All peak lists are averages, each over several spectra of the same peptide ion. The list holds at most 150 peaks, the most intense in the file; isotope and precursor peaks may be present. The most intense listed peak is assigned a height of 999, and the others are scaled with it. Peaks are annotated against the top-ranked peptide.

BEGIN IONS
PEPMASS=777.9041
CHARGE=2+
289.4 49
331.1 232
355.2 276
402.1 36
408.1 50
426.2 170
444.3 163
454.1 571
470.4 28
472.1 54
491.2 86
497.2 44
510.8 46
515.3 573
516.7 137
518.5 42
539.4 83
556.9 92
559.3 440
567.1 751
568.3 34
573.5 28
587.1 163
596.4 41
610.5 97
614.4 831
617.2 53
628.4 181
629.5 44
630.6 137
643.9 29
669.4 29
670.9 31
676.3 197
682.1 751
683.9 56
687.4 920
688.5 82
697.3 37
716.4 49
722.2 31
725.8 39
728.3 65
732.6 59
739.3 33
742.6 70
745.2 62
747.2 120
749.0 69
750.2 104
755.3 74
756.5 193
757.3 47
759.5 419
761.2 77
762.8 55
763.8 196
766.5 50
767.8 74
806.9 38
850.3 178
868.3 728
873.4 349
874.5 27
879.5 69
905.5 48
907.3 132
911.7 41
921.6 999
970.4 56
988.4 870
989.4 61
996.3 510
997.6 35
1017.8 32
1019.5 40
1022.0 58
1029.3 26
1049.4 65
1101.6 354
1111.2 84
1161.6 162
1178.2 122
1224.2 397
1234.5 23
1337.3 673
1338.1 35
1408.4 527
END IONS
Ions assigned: 687.4 [y7], 988.4 [y10], 567.1 [b5], 682.1 [b6], 868.3 [b8], 1337.3 [b13], 454.1 [b4], 1408.4 [b14], 996.3 [b10], 559.3 [y5], 1101.6 [y11], 873.4 [y9], 355.2 [b3], 331.1 [y3], 850.3 [b8-H2O], 426.2 [y4-H2O or a4], 444.3 [y4], 907.3 [b9-H2O], 1111.2 [b11], 688.5 [y7 13C], 989.4 [y10 13C], 970.4 [y10-H2O], 874.5 [y9 13C]
Proposed peptide: Q[Gln->pyro-Glu]DQVLDVSGADILAK
Confidence in the match: 99%
Modified residues: cyclisation to pyroglutamate on Q1; Matched intensity: 55%; Cleavages seen: 10 of 14; Source protein: Monoacylglycerol lipase ABHD6 (Abhd6, Q5XI64); Order not fixed by the main ion series: Q1-Q3, V7-S8, G9-A10

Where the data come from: The biological source of the sample is Rattus norvegicus. Peptides were fragmented with CID. Fragment m/z values are accurate only to about 0.5.